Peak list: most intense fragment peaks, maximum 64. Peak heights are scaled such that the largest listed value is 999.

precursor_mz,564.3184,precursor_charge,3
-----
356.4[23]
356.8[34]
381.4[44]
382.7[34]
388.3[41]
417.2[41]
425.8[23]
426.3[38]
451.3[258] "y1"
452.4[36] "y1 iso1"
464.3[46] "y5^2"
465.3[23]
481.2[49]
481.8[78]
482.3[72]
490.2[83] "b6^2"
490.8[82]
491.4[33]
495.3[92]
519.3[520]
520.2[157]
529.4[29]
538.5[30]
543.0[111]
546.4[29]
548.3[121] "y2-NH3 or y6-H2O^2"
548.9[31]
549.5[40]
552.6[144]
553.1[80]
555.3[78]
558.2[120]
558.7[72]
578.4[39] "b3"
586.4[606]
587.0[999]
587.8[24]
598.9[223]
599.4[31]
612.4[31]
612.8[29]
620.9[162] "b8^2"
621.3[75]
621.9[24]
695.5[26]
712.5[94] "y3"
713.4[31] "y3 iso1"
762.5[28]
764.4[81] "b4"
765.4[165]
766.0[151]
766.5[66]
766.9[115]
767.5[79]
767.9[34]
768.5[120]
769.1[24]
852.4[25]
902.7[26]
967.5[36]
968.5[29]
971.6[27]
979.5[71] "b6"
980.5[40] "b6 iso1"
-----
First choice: [+304.2071]-SVSWSQFNK[+304.2071] [fairly confident]
Mods: a TMTpro tag on the N-terminus and a TMTpro tag on K9
Elemental formula: C65[13C]14H121N15[15N]4O21
Bond coverage: 4 of 8
From protein: Signal transducer and activator of transcription 6 (STAT6, P42226)
Organism: Homo sapiens
Precursor neutral mass: 1689.933 Da
Order not shown by the fragments: S1-S3, S5-Q6, F7-N8

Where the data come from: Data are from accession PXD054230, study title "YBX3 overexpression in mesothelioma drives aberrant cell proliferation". Material from Homo sapiens was analysed. Experimental condition: material: cultured cells; mixed conditions: mesothelioma patient-derived cell lines 7T, 8T, 13T and healthy primary control cells. The sample was digested using trypsin. The mass spectrometer used was Orbitrap Fusion Lumos, with CID as the fragmentation method. MS2 resolution: low (0.5 m/z tolerance).